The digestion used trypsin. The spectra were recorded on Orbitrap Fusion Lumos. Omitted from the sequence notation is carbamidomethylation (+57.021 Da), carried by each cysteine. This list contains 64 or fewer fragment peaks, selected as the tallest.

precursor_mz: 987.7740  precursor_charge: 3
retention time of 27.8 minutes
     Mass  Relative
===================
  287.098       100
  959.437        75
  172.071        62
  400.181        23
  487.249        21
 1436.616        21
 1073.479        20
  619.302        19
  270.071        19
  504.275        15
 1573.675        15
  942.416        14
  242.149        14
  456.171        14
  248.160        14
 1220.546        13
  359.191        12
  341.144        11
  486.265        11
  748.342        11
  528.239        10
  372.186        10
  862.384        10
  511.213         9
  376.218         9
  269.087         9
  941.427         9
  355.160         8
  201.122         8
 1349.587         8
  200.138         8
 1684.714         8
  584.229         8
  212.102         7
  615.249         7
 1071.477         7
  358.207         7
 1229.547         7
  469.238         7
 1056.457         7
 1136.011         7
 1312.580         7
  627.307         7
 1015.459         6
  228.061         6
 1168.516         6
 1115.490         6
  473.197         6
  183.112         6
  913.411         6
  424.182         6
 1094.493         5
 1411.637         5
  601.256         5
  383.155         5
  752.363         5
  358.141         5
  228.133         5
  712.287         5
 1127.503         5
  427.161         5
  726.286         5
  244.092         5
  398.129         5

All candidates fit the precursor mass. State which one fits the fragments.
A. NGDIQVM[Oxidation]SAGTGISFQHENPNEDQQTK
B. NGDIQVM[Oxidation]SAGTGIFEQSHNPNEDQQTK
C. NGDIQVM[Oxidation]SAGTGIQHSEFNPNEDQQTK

Pick C, NGDIQVM[Oxidation]SAGTGIQHSEFNPNEDQQTK. Number of matched b and y ions: 16 for A, 16 for B and 19 for C.

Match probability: 0.99
Peak labels:
y2	248.160
y3	376.218
y4	504.275
y5	619.302
y6	748.342
y7	862.384
y8	959.437
y9	1073.479
y10	1220.546
y11	1349.587
y12	1436.616
y13	1573.675
y18^2	1015.459
y20^2	1094.493
b2	172.071
b3	287.098
b4	400.181
b5	528.239
b6	627.307
y3-H2O	358.207
y3-NH3	359.191
y4-H2O	486.265
y4-NH3	487.249
y8-H2O	941.427
y8-NH3	942.416
y9-NH3	1056.457
y14-NH3	1684.714
b3-H2O	269.087
b3-NH3	270.071
b4-NH3	383.155
b5-NH3	511.213
a4	372.186
internal QV-CO	200.138
internal NP	212.102
internal QV	228.133
internal IQ	242.149
internal NE	244.092
internal PNE	341.144
internal PNED	456.171
internal DQQT	473.197
internal PNEDQ	584.229
internal PNEDQQ	712.287